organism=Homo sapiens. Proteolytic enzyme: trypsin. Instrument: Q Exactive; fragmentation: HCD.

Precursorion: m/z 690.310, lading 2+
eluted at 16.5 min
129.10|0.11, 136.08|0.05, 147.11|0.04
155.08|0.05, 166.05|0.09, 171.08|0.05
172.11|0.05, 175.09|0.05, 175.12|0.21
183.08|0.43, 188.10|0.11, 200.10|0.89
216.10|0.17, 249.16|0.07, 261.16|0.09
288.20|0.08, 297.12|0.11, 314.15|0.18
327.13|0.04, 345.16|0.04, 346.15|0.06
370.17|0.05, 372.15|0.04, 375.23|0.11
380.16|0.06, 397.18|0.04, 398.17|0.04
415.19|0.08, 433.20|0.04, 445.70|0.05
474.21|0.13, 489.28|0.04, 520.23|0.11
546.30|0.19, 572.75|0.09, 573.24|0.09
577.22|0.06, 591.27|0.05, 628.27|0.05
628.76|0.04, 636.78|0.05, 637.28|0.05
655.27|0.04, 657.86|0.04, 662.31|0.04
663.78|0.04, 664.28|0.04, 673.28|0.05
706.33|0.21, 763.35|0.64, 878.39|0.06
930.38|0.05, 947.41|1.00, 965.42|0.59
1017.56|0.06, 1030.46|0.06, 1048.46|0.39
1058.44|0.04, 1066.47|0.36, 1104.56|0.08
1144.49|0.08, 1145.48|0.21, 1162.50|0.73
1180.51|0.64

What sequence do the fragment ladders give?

The precursor m/z of 690.310 at charge 2+ translates to a neutral mass of 1378.605 Da.

From a start of water plus a proton (19.018), the y ions read from the C-terminal end:
y1 175.12: +156.10 = R
y2 288.20: +113.08 = L/I
y3 375.23: +87.03 = S
y4 489.28: +114.05 = N
y5 546.30: +57.02 = G
y6 706.33: +160.03 = C(+57.02)
y7 763.35: +57.02 = G
y 965.42: +202.07 = possibly A + M, or D + S (order not shown)
y 1066.47: +101.05 = T
y 1180.51: +114.04 = N
Subtract the last y ion from the whole peptide (MH+): 199.10 = possibly A + Q (order not shown)

b series, read from the N-terminus, beginning at a proton (1.007):
b2 200.10: +199.09 = possibly A + Q (order not shown)
b3 314.15: +114.05 = N
b4 415.19: +101.04 = T

That gives <199.09>NT<202.07>GC[Carbamidomethyl]GNSLR; these steps do not settle the rest. Mass does not tell L from I, so L stands for either.

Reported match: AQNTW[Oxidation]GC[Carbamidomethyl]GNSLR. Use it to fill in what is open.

The gap of 199.09 is AQ, calculated 199.096.
The gap of 202.07 is W[Oxidation], calculated 202.074.
Peptide mass: 1378.605 Da (calculated).

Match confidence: 0.90
What each peak is: 172.11 -> a2, 175.12 -> y1, 183.08 -> b2-NH3, 188.10 -> internal NT-CO, 200.10 -> b2, 216.10 -> internal NT, 288.20 -> y2, 297.12 -> b3-NH3, 314.15 -> b3, 345.16 -> y6-NH3 2+, 375.23 -> y3, 397.18 -> b4-H2O, 398.17 -> b4-NH3, 415.19 -> b4, 474.21 -> y8-H2O 2+, 489.28 -> y4, 546.30 -> y5, 706.33 -> y6, 763.35 -> y7, 947.41 -> y8-H2O, 965.42 -> y8, 1048.46 -> y9-H2O, 1066.47 -> y9, 1162.50 -> y10-H2O, 1180.51 -> y10